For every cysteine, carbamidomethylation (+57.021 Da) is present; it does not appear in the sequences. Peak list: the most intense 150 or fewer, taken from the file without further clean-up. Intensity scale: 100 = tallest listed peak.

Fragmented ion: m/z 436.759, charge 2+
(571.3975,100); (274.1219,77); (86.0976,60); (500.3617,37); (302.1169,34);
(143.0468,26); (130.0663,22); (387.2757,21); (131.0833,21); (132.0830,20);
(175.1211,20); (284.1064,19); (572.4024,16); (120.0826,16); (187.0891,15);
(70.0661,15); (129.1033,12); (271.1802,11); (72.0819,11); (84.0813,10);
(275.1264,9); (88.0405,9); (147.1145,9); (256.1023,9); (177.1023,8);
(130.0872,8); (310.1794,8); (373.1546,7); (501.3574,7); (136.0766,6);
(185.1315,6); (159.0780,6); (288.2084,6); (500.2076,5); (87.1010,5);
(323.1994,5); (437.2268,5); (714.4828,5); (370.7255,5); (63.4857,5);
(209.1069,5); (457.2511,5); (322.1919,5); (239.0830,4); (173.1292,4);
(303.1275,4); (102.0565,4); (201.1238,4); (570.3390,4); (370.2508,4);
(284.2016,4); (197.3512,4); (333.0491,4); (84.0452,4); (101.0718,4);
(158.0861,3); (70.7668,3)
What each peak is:
* 571.3975 = y5
* 274.1219 = a2
* 86.0976 = Imm-L/I
* 500.3617 = y4
* 302.1169 = b2
* 387.2757 = y3
* 175.1211 = y1
* 284.1064 = b2-H2O
* 572.4024 = y5 isotope
* 271.1802 = y2-NH3
* 72.0819 = Imm-V
* 275.1264 = a2 isotope
* 88.0405 = a1
* 373.1546 = b3
* 185.1315 = int(AI)
* 288.2084 = y2
* 87.1010 = Imm-L/I isotope
* 370.2508 = y3-NH3
* 284.2016 = int(AIV)
Rank 1: DWAIVIR
Reliability: confident, 98%
Modifications: none
Share of listed intensity explained: 60%
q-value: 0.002
Protein: Dedicator of cytokinesis protein 7 (DOCK7, Q96N67)
Protein positions: 123-129
Organism: Homo sapiens
Specificity: one end was not made by the enzyme
Order not shown by the fragments: D1-W2

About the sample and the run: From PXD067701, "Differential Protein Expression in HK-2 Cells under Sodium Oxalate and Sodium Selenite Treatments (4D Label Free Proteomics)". The sample is from Homo sapiens. Recorded for this sample: strain: HK-2; material: cells; treatment: sodium oxalate. The sample was digested using trypsin. How were the spectra acquired? On Q Exactive, using HCD.